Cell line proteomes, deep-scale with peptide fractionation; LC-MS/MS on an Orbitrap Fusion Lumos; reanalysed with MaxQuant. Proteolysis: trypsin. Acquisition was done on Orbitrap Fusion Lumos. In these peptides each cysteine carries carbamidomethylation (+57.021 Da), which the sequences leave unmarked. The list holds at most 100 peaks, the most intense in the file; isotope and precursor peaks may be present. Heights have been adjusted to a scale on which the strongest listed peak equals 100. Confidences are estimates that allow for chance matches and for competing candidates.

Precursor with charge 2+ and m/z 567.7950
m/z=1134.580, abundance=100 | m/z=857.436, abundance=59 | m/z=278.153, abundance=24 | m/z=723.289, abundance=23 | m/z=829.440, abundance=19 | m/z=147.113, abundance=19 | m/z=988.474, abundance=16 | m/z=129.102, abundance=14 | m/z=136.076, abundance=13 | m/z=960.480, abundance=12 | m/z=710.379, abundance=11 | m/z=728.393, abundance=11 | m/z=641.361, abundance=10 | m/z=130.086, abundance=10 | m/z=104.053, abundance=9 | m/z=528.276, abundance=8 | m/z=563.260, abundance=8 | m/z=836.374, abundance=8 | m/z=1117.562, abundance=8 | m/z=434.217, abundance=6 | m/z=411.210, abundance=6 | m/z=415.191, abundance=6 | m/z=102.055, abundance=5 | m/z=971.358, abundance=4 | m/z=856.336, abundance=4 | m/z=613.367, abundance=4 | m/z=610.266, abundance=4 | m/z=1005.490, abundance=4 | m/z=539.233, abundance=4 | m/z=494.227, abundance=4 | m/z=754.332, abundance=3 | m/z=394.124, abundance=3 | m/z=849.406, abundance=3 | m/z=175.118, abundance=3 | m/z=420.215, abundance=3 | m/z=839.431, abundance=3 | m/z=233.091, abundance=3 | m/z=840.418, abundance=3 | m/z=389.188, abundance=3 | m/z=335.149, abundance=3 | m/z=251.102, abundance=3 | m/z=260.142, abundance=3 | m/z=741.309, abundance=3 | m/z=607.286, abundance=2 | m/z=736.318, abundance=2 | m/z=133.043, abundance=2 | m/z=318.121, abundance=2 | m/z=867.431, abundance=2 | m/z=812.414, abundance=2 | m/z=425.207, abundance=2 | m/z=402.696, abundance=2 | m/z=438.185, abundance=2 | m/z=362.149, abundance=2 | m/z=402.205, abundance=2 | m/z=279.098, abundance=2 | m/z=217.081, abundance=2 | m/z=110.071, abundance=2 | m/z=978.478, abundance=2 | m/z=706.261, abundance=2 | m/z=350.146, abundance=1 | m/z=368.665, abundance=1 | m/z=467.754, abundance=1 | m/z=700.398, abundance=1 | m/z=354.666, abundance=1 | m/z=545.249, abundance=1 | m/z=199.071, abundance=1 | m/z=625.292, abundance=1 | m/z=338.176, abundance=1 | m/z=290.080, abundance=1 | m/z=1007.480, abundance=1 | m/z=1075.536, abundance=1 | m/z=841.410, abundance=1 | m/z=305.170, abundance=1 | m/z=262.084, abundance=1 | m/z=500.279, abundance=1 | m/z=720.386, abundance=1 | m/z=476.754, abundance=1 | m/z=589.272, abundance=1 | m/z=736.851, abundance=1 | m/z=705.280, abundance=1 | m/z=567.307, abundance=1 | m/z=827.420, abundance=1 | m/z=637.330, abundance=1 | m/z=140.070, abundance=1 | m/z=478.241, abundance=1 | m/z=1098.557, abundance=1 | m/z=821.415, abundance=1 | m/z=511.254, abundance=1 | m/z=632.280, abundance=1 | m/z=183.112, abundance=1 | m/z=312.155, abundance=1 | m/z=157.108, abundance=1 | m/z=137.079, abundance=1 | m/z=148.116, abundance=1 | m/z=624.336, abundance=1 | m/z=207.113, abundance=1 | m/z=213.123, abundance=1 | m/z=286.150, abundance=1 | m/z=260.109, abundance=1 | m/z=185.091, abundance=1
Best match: REEILSEMK
Confidence in the match: 0.99
Modifications: none; Molecular formula: C47H83N13O17S; Monoisotopic mass: 1133.5751 Da; Share of listed intensity explained: 67%; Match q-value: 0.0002; Measured neutral mass: 1133.575 Da
Peak identities:
* 147.113 = y1
* 278.153 = y2
* 494.227 = y4
* 978.478 = y8
* 286.150 = b2
* 415.191 = b3
* 528.276 = b4
* 641.361 = b5
* 728.393 = b6
* 857.436 = b7
* 988.474 = b8
* 129.102 = y1-H2O
* 130.086 = y1-NH3
* 260.142 = y2-H2O
* 389.188 = y3-H2O
* 511.254 = b4-NH3
* 624.336 = b5-NH3
* 710.379 = b6-H2O
* 839.431 = b7-H2O
* 420.215 = b7-H2O^2
* 500.279 = a4
* 613.367 = a5
* 700.398 = a6
* 829.440 = a7
* 960.480 = a8
* 1134.580 = precursor
* 199.071 = internal-SE-H2O
* 217.081 = internal-SE
* 102.055 = Imm-E
* 104.053 = Imm-M
* 148.116 = y1 iso1